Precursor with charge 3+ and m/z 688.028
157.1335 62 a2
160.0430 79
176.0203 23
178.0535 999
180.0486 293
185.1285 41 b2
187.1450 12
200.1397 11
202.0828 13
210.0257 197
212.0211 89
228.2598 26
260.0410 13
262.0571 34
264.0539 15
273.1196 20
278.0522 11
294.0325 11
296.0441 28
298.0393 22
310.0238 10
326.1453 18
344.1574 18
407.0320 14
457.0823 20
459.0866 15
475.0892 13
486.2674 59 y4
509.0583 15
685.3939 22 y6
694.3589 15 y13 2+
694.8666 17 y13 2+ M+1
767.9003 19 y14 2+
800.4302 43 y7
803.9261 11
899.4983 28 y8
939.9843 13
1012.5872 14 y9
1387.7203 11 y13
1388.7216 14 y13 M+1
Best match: IASGGAAFSSSNLVDAKPNQK (fairly high, 90%)
Mods: none | Chemical formula: C88H144N26O31 | Intensity explained: 15% | Observed mass: 2061.062 Da | Cleavage: one end was not made by the enzyme | Order not fixed by the main ion series: I1-A2, S3-A7, S9-N12, A16-K17, P18-K21

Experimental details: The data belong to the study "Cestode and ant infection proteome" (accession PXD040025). The sample under study is from Temnothorax nylanderi. The digesting enzyme was trypsin. Instrument = Q Exactive HF; fragmentation = HCD.